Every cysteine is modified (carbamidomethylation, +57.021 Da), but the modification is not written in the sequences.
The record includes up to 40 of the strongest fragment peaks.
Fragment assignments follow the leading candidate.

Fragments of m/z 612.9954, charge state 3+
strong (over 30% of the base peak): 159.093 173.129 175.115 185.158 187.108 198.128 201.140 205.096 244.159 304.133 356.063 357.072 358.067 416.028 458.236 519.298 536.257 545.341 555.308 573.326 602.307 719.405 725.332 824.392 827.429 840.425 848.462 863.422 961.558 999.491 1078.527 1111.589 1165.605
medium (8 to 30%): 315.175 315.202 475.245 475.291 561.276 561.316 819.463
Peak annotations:
- a2, 173.13
- VGM[Oxidation] internal, 304.13
- y3, 315.20
- y5, 519.30
- b6-H2O, 555.31
- b6, 573.33
- y7, 719.41
- y8, 848.46
- y9, 961.56
- y11, 1165.61
Peptide call: TVTTGLVGM[Oxidation]LETVGFAPK
Est. probability: 90%
Modifications: oxidation on M9 | Calculated mass: 1835.9703 Da | Precursor mass error: -3.2 ppm | Bond coverage: 7 of 17 | Neutral mass: 1835.964 Da

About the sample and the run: The sample: organism: Schwanniomyces etchellsii; strain: CECT 11406; material: yeast cells. The digest was prepared with trypsin. Run on TripleTOF 6600+.